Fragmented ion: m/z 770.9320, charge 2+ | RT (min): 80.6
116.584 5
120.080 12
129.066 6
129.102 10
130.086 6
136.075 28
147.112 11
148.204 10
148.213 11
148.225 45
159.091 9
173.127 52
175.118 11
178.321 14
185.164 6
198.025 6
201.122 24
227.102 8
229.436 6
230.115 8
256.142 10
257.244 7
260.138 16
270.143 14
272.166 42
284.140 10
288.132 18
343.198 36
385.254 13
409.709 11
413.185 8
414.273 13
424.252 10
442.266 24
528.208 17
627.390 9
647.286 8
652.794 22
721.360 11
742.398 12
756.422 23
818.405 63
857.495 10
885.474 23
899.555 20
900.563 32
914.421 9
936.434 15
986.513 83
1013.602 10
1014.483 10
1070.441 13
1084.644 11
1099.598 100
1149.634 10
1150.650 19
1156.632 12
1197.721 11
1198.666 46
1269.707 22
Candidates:
1. TGLAVLTEEELLPR	99%
Modified residues: none
Chemical formula: C68H117N17O23
Mass error: -0.9 ppm
Matched intensity: 41%
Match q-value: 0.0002
Precursor neutral mass: 1539.849 Da
Order taken from the database: T1-L3, E10-L11
Peak assignments: 175.118 y1, 272.166 b3, 343.198 b4, 385.254 y3, 414.273 a5, 424.252 b5-H2O, 442.266 b5, 627.390 y5, 756.422 y6, 885.474 y7, 986.513 y8, 1099.598 y9, 1156.632 b11, 1198.666 y10, 1269.707 b12

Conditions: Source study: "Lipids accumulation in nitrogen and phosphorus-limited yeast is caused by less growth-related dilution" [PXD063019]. Species listed for the study: Yarrowia lipolytica and Rhodotorula toruloides. Conditions of this sample: strain: IFO0880; material: cells; method: label-free data-dependent acquisition, Orbitrap Fusion Lumos. Enzyme used for proteolysis: trypsin. Note that fragmentation was by HCD.